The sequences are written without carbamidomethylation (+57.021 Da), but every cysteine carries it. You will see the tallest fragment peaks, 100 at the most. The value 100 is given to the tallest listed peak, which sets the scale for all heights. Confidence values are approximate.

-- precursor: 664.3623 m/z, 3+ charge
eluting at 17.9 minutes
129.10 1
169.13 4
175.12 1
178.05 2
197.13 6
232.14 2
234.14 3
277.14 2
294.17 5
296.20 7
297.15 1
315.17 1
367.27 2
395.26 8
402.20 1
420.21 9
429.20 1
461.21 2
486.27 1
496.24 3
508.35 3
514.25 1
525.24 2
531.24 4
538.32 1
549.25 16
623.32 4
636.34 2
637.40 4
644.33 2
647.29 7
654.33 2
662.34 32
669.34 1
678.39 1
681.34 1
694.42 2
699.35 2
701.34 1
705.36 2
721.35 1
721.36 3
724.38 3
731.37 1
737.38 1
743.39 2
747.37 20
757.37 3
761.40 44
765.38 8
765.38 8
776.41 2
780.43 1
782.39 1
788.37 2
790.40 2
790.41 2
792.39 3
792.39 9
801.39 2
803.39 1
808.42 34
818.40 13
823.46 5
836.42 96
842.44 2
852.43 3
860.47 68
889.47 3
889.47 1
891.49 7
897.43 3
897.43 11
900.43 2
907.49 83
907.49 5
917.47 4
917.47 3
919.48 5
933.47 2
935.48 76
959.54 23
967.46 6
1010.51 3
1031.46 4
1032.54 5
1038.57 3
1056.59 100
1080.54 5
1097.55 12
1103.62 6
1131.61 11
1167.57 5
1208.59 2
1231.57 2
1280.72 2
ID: HRW[+15.9949]PATAVPVVVIEGESK
Match confidence: likely, 70%
Measured neutral mass: 1990.065 Da
Annotation:
  129.10 y1-H2O
  169.13 internal-VP-CO
  197.13 internal-VP
  234.14 y2
  277.14 b2-NH3
  294.17 b2
  296.20 internal-VPV
  297.15 b4 2+
  395.26 internal-VPVV
  420.21 y4
  429.20 internal-IEGE
  496.24 b3
  508.35 internal-PVVVI
  531.24 y5-H2O
  549.25 y5
  637.40 internal-PVVVIE
  644.33 y6-H2O
  662.34 y6
  737.38 a6
  743.39 y7-H2O
  747.37 b6-H2O
  761.40 y7
  765.38 b6
  808.42 a7
  818.40 b7-H2O
  836.42 b7
  860.47 y8
  907.49 a8
  917.47 b8-H2O
  935.48 b8
  959.54 y9
  1032.54 b9
  1038.57 y10-H2O
  1056.59 y10
  1103.62 a10
  1131.61 b10

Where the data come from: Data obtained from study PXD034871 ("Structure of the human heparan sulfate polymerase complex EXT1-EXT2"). Sample: Homo sapiens. Recorded for this sample: strain: FreeStyle 293-F; material: purified recombinant protein complex (EXT1-EXT2); genotype: co-expression of N-terminally truncated EXT1 and EXT2 (His-tagged, secreted); extract: in-gel trypsin digest. Digestion: trypsin. The instrument used was Q Exactive.